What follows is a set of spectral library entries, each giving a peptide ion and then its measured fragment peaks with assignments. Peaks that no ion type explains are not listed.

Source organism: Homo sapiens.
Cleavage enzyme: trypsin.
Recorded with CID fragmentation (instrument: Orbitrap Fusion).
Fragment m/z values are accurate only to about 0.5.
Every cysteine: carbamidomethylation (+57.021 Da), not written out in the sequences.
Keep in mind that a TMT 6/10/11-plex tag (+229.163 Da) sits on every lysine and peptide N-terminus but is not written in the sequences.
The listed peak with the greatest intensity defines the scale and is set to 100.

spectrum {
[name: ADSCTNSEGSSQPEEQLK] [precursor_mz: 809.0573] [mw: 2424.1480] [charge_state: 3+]
{376.3, 45} "y1"
{487.0, 74} "y6^2"
{489.2, 24} "y2"
{503.3, 12} "b3"
{576.2, 24} "b9^2"
{611.0, 16} "b10-18^2"
{617.3, 11} "y3"
{619.8, 30} "b10^2"
{727.5, 20} "b12^2"
{729.4, 23} "y4-17"
{746.4, 13} "y4"
{776.1, 10} "b13^2"
{840.3, 19} "b14^2"
{878.5, 11} "b6"
{961.7, 56} "y15^2"
{972.6, 100} "y6"
{973.5, 32} "y6 13C"
{1025.7, 82} "b17^2"
{1094.6, 15} "b8"
{1453.6, 25} "b12"
{1454.7, 14} "b12 13C"
}
Assignment confidence: confident, 99%

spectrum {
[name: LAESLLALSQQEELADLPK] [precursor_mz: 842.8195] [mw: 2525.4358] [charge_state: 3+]
{376.3, 11} "y1"
{473.4, 97} "y2"
{474.4, 34} "y2 13C"
{586.4, 16} "y3"
{701.5, 22} "y4"
{702.5, 13} "y4 13C"
{743.4, 6} "b5"
{757.2, 8} "b12^2"
{772.5, 16} "y5"
{821.7, 15} "b13^2"
{856.6, 14} "b6"
{857.6, 6} "b6 13C"
{878.1, 36} "b14^2"
{885.6, 6} "y6"
{913.8, 38} "b15^2"
{927.7, 19} "b7"
{928.6, 12} "b7 13C"
{971.4, 29} "b16^2"
{1014.5, 26} "y7"
{1015.6, 14} "y7 13C"
{1018.6, 6} "b17-18^2"
{1027.9, 100} "b17^2"
{1040.7, 53} "b8"
{1041.7, 24} "b8 13C"
}
Assignment confidence: confident, 99%